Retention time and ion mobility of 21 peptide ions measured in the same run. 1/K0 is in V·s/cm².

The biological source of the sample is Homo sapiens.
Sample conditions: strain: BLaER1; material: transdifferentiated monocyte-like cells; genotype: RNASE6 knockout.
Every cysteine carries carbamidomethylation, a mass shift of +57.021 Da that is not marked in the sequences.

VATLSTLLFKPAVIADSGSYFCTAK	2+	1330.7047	86.0	1.438
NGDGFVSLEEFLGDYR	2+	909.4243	89.3	1.111
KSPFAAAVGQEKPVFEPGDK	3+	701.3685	45.5	0.919
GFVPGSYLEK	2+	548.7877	48.4	0.887
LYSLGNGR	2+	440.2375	19.4	0.797
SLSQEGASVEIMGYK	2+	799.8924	54.5	1.026
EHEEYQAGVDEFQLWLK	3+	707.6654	78.6	0.883
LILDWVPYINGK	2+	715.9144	86.7	0.995
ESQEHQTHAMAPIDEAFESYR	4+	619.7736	51.4	0.808
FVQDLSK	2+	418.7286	15.4	0.767
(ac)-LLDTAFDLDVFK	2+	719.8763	93.9	1.040
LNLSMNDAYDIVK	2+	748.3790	71.8	1.037
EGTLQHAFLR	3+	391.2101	29.8	0.732
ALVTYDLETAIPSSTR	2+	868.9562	70.5	1.134
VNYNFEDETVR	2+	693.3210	40.4	0.948
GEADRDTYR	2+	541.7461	3.2	0.833
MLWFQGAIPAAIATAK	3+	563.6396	86.8	0.857
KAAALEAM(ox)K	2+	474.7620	3.0	0.798
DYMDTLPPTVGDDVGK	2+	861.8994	64.1	1.056
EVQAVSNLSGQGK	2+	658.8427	18.7	0.944
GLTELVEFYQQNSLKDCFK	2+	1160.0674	83.6	1.344